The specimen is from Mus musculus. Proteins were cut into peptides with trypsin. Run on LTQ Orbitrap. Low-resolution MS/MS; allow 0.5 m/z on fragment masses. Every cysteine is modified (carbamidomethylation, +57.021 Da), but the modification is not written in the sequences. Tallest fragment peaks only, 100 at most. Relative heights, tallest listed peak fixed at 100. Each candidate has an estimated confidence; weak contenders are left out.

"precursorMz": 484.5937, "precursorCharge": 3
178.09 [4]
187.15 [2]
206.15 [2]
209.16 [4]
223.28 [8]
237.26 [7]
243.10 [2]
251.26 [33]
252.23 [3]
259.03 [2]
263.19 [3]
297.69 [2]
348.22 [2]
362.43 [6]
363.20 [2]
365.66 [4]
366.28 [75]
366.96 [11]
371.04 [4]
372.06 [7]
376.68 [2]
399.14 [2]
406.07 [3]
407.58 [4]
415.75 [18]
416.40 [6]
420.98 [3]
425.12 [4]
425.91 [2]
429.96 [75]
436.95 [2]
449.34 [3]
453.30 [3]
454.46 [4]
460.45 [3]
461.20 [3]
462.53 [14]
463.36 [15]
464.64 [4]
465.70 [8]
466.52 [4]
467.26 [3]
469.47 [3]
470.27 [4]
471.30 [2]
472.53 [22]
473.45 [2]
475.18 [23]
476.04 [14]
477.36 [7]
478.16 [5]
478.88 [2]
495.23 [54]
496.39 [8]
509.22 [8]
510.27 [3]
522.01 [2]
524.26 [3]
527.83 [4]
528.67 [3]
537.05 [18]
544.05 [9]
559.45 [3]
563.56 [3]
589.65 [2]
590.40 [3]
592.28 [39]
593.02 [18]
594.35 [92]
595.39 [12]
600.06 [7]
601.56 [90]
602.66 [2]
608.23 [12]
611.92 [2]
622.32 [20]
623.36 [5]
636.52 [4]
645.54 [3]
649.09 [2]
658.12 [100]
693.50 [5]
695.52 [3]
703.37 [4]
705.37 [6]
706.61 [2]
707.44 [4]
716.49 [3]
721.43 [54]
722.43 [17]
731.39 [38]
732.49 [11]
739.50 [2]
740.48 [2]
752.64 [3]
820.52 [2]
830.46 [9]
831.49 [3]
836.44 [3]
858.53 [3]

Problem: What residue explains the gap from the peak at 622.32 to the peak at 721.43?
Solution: Gap of 99.11 observed, consistent with residue mass 99.07 for valine (V).

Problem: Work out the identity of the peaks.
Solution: 366.28 (y3), 495.23 (y4), 594.35 (y5), 731.39 (y6), 830.46 (y7), 415.75 (y7 2+), 472.53 (y8 2+), 537.05 (y9 2+), 601.56 (y10 2+), 658.12 (y11 2+), 251.26 (b2), 509.22 (b4), 622.32 (b5), 721.43 (b6), 858.53 (b7), 429.96 (b7 2+), 544.05 (b9 2+), 608.23 (b10 2+), 463.36 (y8-H2O 2+), 496.39 (y4 iso1), 510.27 (b4 iso1), 595.39 (y5 iso1), 623.36 (b5 iso1), 722.43 (b6 iso1), 732.49 (y6 iso1), 831.49 (y7 iso1)

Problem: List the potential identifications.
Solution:
1. HLEEIVHVEQGR[Label:13C(6)], probability 99%

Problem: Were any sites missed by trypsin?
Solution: There are none.

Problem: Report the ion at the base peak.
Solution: For m/z 658.12, the assignment is y11 2+: the last 11 residues (LEEIVHVEQGR), charge 2+.

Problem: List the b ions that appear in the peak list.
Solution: b2, b4, b5, b6, b7, b9 and b10.